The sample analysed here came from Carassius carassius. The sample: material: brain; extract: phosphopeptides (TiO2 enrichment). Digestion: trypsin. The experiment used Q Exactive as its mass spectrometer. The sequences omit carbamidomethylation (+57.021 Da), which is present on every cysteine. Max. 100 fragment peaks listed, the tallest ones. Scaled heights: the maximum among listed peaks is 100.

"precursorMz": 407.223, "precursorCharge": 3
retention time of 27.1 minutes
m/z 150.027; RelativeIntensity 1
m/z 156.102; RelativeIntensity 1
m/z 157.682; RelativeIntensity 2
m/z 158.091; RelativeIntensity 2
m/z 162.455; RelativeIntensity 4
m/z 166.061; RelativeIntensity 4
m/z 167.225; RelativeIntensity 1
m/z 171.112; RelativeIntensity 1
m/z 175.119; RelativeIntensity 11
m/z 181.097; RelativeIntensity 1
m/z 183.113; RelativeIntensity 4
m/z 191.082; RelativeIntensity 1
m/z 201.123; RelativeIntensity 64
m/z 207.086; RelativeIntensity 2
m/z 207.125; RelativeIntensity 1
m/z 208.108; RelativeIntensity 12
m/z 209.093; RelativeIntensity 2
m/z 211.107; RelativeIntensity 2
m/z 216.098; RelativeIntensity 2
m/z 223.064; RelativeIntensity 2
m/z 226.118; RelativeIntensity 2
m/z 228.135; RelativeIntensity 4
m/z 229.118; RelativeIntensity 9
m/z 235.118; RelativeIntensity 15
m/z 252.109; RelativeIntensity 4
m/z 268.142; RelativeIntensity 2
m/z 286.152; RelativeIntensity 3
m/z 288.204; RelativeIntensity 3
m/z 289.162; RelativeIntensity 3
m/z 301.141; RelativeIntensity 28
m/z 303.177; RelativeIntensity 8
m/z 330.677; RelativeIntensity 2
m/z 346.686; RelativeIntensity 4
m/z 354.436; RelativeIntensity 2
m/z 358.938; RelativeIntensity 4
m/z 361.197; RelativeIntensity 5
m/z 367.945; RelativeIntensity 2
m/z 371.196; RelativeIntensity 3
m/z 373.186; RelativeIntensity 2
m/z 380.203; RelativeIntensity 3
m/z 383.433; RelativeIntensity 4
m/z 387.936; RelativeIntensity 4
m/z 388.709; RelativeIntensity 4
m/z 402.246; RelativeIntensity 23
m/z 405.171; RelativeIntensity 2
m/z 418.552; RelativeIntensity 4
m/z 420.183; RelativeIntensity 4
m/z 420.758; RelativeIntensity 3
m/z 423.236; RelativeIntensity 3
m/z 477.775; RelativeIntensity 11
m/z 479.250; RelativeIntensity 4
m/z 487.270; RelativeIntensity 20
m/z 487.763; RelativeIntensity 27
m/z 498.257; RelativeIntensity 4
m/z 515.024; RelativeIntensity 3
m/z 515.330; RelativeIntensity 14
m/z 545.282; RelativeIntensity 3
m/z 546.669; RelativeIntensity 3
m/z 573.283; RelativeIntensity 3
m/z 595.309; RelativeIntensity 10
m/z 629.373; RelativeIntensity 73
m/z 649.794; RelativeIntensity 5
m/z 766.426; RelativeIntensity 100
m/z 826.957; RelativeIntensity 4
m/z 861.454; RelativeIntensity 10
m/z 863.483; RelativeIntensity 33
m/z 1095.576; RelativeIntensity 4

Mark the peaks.
m/z 175.119: y1+ +R
m/z 303.177: y2+ +Q
m/z 402.246: y3+ +V
m/z 515.330: y4+ +I
m/z 629.373: y5+ +N
m/z 766.426: y6+ +H
m/z 863.483: y7+ +P
m/z 229.118: b2+ +DL
m/z 158.091: y1-NH3+
m/z 286.152: y2-NH3+
m/z 487.763: y8-NH3++
m/z 211.107: b2-H2O+
m/z 573.283: b5-H2O+
m/z 201.123: a2+
m/z 207.125: internal-PH-CO
m/z 226.118: internal-QP
m/z 228.135: internal-NI
m/z 235.118: internal-PH
m/z 252.109: internal-HN

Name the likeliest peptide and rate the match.
- DLQPHNIVQR (99%)

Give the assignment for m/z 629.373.
m/z 629.373 is labelled y5+, which refers to the last 5 residues (NIVQR), charge 1+.